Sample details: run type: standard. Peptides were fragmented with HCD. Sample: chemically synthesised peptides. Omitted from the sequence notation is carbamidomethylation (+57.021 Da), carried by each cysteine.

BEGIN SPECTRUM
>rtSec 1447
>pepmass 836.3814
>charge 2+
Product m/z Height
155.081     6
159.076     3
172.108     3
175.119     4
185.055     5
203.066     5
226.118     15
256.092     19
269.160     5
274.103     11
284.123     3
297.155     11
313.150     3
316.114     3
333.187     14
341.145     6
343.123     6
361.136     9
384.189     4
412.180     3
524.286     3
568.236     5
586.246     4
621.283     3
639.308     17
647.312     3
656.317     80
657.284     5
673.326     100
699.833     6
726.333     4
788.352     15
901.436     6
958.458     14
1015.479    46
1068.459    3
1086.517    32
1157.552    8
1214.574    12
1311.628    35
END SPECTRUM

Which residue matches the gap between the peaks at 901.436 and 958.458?
The spacing comes out at 57.022. That corresponds to glycine (G), residue mass 57.021.

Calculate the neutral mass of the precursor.
Evaluating 2 × (m/z − 1.00728) gives 1670.748 Da.

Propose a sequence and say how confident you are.
1) DSASPGAAGGLDPQDSAR 99%

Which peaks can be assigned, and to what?
673.326  y(6)
656.317  y(14)(2+)
1015.479  y(10)
1311.628  y(14)
1086.517  y(11)
256.092  b(3)-H2O
226.118  int PQ
788.352  y(7)
333.187  y(3)
958.458  y(9)
1214.574  y(13)
274.103  b(3)
297.155  int PGAA
361.136  b(4)
1157.552  y(12)
155.081  int PG
343.123  b(4)-H2O
901.436  y(8)
341.145  int DPQ
699.833  y(15)(2+)
185.055  b(2)-H2O
203.066  b(2)
568.236  b(7)-H2O
657.284  b(8)
586.246  b(7)
175.119  y(1)
313.150  int ASPG
159.076  int SA
647.312  y(14)-H2O(2+)

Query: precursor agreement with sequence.
With a calculated m/z of 836.3821, the error comes to -0.8 ppm.